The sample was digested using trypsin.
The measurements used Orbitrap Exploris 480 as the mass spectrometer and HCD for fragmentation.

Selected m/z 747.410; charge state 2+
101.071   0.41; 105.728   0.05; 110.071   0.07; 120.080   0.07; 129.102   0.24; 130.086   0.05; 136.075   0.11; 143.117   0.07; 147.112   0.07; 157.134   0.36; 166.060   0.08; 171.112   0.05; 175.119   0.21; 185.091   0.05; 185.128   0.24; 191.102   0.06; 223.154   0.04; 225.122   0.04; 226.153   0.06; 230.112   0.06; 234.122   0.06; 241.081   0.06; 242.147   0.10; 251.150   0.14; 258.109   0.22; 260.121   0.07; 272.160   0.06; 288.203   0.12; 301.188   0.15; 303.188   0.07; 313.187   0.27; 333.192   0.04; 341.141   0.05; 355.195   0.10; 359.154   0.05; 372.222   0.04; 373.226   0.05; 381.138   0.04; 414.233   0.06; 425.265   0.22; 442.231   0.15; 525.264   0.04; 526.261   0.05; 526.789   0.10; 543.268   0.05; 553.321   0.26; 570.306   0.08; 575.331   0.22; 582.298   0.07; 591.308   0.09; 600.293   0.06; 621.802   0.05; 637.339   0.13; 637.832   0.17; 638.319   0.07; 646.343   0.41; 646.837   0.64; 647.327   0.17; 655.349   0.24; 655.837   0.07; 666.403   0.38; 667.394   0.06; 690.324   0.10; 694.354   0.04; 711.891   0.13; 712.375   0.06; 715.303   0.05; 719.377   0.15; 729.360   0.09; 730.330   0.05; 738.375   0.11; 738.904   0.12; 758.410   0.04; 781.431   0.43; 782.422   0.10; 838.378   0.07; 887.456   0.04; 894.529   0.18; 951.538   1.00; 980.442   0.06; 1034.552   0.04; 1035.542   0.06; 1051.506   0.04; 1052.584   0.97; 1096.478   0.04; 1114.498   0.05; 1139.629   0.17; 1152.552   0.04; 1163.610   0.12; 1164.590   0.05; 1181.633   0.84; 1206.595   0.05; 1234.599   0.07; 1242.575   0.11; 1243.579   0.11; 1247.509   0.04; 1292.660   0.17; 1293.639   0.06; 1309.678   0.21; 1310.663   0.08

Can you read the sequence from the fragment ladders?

A neutral mass of 1492.805 Da follows from the precursor at m/z 747.410 with charge 2+.

Reading from the C-terminal end, the y series starts at water plus a proton (19.018):
y1 175.119: +156.101 = R
y2 288.203: +113.084 = L/I
y3 425.265: +137.062 = H
y4 553.321: +128.056 = Q
y5 666.403: +113.082 = L/I
y6 781.431: +115.028 = D
y7 894.529: +113.098 = L/I
y8 951.538: +57.009 = G
y9 1052.584: +101.046 = T
y10 1181.633: +129.049 = E
y11 1309.678: +128.045 = Q
Remaining mass between the last y ion and MH+: 184.13 = perhaps A + L/I (order unknown)

b-ion series, N-terminus onward, starting at 1.007 (a proton):
b2 185.128: +184.121 = perhaps A + L/I (order unknown)
b3 313.187: +128.059 = Q
b4 442.231: +129.044 = E
b5 543.268: +101.037 = T
b6 600.293: +57.025 = G
b ion 1206.595: +606.302 = residues not identified by this step
MH+ less water exceeds the last b ion by 269.21, corresponding to residues not identified by this step

Combined: [gap 184.121]QETGLDLQHLR. These steps give only the mass of each gap. Leu and Ile weigh the same, so both are written L.

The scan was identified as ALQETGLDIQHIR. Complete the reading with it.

- AL: calculated 184.121, observed 184.121
Whole peptide: calculated 1492.800 Da, measured 1492.805.

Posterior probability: 99%
Ion assignments: 101.07 imm Q | 110.07 imm H | 143.12 int GL-CO | 157.13 a2+ | 171.11 int GL | 175.12 y1+ | 185.13 b2+ | 223.15 int HI-CO | 230.11 int QE-CO | 251.15 int HI | 258.11 int QE | 272.16 int TGL | 288.20 y2+ | 313.19 b3+ | 359.15 int QET | 414.23 a4+ | 425.27 y3+ | 442.23 b4+ | 525.26 b5-H2O+ | 526.79 y9++ | 543.27 b5+ | 553.32 y4+ | 582.30 b6-H2O+ | 591.31 y10++ | 600.29 b6+ | 646.34 y11-H2O++ | 646.84 y11-NH3++ | 655.35 y11++ | 666.40 y5+ | 711.89 y12++ | 738.90 parent-NH3++ | 781.43 y6+ | 894.53 y7+ | 951.54 y8+ | 1035.54 y9-NH3+ | 1052.58 y9+ | 1163.61 y10-H2O+ | 1164.59 y10-NH3+ | 1181.63 y10+ | 1206.60 b11+ | 1292.66 y11-NH3+ | 1309.68 y11+